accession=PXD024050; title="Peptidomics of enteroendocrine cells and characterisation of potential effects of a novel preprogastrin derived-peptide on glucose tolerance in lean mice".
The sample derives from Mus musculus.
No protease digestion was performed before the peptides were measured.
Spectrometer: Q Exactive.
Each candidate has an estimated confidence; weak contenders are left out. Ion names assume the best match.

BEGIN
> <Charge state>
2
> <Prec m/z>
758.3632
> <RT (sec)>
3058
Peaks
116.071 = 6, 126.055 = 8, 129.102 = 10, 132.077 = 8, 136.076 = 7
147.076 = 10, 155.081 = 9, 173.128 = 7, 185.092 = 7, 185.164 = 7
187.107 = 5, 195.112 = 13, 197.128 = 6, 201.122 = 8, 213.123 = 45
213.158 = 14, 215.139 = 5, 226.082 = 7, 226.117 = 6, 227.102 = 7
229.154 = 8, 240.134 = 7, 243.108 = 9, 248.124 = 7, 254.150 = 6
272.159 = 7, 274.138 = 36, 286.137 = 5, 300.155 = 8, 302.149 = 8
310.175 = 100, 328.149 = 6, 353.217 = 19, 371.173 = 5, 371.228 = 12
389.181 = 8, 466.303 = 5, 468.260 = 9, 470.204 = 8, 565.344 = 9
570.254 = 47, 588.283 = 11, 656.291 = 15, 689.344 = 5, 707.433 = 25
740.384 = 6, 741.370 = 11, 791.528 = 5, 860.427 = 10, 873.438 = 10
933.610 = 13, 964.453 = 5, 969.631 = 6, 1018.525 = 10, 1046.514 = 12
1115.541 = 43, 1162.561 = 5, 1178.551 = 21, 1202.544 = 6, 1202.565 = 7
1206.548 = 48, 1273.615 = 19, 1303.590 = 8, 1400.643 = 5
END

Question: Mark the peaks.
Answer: 116.071 is y1; 195.112 is y2-18; 213.123 is y2; 226.082 is b2-17; 243.108 is b2; 310.175 is y3; 470.204 is y4; 656.291 is b5; 860.427 is y8; 1018.525 is a9; 1046.514 is b9; 1178.551 is a10; 1206.548 is b10; 1273.615 is y11; 1303.590 is b11; 1400.643 is b12

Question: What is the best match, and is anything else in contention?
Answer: NQPC(cam)RPPPVC(cam)PPP (confidence 99%)